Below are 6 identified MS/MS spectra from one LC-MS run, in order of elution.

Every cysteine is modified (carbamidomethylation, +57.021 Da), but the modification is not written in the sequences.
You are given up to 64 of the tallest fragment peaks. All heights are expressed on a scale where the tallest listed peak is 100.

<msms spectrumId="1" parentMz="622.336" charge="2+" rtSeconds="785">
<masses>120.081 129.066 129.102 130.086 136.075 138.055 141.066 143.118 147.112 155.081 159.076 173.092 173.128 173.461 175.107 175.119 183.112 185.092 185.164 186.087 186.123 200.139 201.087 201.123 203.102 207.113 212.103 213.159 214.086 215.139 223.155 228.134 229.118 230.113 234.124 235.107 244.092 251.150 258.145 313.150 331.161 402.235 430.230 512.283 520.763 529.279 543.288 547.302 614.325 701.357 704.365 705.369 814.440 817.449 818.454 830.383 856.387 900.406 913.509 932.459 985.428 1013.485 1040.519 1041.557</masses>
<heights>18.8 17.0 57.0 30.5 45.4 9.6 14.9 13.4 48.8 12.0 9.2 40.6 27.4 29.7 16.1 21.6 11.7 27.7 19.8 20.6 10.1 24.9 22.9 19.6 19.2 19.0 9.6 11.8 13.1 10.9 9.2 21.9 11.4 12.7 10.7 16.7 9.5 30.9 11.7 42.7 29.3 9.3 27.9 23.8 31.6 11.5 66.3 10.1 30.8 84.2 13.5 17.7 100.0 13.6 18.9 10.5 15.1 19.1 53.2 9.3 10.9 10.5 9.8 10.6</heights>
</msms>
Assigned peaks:
ion	m/z
y1	147.112
y5	543.288
y6	614.325
y7	701.357
y8	814.440
y9	913.509
b2	203.102
b3	331.161
b4	430.230
y1-H2O	129.102
y1-NH3	130.086
y2-NH3	258.145
y10-H2O^2	512.283
b2-H2O	185.092
b3-H2O	313.150
a2	175.107
a4	402.235
int SA-H2O	141.066
int SA	159.076
int LS-CO	173.128
int LS-H2O	183.112
int VL-CO	185.164
int GQ	186.087
int QV-CO	200.139
int LS	201.123
int PN	212.103
int VL	213.159
int QV	228.134
int TQ	230.113
Interpretation: TTQVLSAPNGQK
Conf.: very high
Also possible: nothing close
Calculated mass: 1242.6568 Da
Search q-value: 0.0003

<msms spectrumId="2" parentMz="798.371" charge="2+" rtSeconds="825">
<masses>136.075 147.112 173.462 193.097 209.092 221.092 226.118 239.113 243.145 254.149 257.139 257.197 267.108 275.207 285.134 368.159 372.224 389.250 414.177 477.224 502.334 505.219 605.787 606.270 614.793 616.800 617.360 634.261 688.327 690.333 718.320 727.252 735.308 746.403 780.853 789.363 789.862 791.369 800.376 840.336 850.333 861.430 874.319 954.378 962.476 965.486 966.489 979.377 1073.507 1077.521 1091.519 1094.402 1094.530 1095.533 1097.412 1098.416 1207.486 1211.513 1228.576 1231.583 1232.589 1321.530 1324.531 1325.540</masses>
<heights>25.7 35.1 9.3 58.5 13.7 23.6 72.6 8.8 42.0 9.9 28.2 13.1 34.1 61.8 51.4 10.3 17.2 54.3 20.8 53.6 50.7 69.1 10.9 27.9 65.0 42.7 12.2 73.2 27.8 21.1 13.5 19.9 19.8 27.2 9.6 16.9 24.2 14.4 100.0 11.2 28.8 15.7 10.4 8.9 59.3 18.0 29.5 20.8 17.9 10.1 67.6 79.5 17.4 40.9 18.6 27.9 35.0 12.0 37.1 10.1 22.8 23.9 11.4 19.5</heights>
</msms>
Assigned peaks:
ion	m/z
y1	147.112
y2	275.207
y3	389.250
y4	502.334
y5	617.360
y6	746.403
y7	861.430
y8	962.476
y9	1091.519
y10	1228.576
y10^2	614.793
y11^2	688.327
b2	221.092
b3	368.159
b4	505.219
b5	634.261
b6	735.308
b7	850.333
b8	979.377
b9	1094.402
b10	1207.486
b11	1321.530
y2-H2O	257.197
y3-NH3	372.224
y9-H2O	1073.507
y10-H2O^2	605.787
a2	193.097
a4	477.224
a5	606.270
precursor-H2O^2	789.363
precursor-NH3^2	789.862
int HE-CO	239.113
int NK	243.145
int FH-CO	257.139
int HE	267.108
int FH	285.134
int FHE	414.177
imm Y	136.075
Interpretation: GYFHETDEDINKK
Conf.: very high
Also possible: nothing close
Calculated mass: 1594.7264 Da
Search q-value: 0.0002

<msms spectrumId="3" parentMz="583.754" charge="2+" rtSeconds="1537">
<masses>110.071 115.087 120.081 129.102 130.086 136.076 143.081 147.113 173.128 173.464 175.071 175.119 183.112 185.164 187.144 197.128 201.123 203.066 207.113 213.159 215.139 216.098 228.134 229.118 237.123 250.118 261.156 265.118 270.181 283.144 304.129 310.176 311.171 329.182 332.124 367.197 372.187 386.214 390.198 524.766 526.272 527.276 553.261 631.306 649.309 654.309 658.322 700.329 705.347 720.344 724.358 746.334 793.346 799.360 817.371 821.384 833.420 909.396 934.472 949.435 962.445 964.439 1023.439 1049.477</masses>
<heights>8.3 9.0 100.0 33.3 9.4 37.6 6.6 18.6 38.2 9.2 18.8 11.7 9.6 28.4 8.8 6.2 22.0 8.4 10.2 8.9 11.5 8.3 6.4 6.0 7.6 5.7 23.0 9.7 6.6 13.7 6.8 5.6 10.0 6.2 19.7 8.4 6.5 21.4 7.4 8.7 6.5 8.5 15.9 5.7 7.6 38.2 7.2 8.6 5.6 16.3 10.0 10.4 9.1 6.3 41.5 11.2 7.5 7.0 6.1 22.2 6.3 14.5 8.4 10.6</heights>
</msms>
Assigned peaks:
ion	m/z
y1	147.113
y2	261.156
y3	390.198
y4	553.261
y5	654.309
y6	817.371
y7	964.439
b2	203.066
y1-H2O	129.102
y1-NH3	130.086
y3-H2O	372.187
y6-H2O	799.360
b3-H2O	332.124
a2	175.071
int YT-CO	237.123
int YT	265.118
imm F	120.081
imm Y	136.076
Interpretation: DSFYTYENK
Conf.: very high
Also possible: nothing close
Calculated mass: 1165.4928 Da
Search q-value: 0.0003

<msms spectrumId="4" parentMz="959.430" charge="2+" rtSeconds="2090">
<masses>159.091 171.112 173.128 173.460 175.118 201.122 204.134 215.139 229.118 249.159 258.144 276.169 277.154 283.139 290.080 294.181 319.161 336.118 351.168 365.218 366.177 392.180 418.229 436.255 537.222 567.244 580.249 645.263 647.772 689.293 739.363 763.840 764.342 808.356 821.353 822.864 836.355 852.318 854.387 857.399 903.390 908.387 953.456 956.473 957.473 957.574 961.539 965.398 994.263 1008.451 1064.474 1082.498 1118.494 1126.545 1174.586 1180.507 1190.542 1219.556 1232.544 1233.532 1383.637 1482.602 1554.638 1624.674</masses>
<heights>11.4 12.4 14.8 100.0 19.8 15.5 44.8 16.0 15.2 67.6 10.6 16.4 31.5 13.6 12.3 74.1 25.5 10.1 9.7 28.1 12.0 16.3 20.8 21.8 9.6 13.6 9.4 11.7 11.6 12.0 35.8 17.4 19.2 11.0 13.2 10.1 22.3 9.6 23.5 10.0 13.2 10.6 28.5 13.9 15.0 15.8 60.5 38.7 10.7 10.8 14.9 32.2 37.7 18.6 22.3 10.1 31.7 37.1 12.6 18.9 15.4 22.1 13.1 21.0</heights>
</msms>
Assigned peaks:
ion	m/z
y2	294.181
y3	365.218
y4	436.255
y7	739.363
y8	854.387
y9	953.456
y10	1082.498
y11	1219.556
y14^2	763.840
y15^2	821.353
b2	277.154
b3	392.180
b7	836.355
b8	965.398
b9	1064.474
b13	1482.602
b15	1624.674
y2-H2O	276.169
a2	249.159
a7	808.356
int YDG	336.118
int HEV	366.177
y14^2 isotope	764.342
Interpretation: LYDGSYHEVDSSEAAFK
Conf.: very high
Also possible: nothing close
Calculated mass: 1916.8428 Da
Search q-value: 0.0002

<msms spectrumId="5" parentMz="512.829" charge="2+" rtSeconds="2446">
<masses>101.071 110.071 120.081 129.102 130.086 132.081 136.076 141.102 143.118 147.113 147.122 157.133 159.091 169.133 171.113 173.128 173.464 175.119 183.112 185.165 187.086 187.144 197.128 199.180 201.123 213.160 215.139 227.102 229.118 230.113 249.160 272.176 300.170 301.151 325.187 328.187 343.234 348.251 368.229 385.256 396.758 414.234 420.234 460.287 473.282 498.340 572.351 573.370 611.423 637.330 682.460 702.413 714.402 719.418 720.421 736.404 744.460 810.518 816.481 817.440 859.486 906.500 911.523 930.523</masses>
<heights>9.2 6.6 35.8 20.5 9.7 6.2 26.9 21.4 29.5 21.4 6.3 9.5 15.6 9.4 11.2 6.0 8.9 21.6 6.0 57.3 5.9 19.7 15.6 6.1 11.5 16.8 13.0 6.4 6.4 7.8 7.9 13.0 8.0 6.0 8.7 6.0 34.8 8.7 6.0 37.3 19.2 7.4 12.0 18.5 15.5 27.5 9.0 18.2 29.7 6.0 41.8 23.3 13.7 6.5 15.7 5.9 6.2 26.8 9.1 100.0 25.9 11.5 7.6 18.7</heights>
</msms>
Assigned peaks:
ion	m/z
y1	175.119
y3	385.256
y4	498.340
y5	611.423
y6	682.460
y7	810.518
b2	215.139
b4	414.234
y3-NH3	368.229
b2-H2O	197.128
b3-H2O	325.187
b7-NH3	720.421
a2	187.144
int TQA	301.151
imm Q	101.071
Interpretation: LTQAILPIR
Conf.: very high
Also possible: nothing close
Calculated mass: 1023.6441 Da
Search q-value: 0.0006

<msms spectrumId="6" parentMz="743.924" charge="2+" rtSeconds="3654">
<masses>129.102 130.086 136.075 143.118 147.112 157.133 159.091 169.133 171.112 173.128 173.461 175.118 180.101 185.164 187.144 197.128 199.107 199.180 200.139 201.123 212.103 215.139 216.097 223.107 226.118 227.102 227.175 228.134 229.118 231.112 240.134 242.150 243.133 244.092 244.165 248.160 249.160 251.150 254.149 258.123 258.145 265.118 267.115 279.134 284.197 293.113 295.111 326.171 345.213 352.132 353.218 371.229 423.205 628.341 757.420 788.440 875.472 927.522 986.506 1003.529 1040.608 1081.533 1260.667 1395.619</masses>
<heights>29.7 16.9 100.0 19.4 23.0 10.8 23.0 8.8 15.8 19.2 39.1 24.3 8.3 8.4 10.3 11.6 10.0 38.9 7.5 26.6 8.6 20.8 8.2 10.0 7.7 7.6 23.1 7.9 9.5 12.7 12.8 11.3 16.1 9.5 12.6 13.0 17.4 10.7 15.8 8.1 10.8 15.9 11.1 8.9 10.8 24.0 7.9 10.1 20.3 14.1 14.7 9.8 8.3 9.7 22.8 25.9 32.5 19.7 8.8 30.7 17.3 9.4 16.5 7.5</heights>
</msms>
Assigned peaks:
ion	m/z
y1	175.118
y7	788.440
y8	875.472
y9	1003.529
y12	1260.667
b2	227.175
b3	284.197
b4	371.229
y9-NH3	986.506
b4-H2O	353.218
a2	199.180
int LGS-H2O	240.134
int LGS	258.145
Interpretation: LLGSIQSPIANFAR
Conf.: very high
Also possible: nothing close
Calculated mass: 1485.8304 Da
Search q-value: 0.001

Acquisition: Digestion: trypsin. Spectra from Orbitrap Fusion, fragmentation method HCD.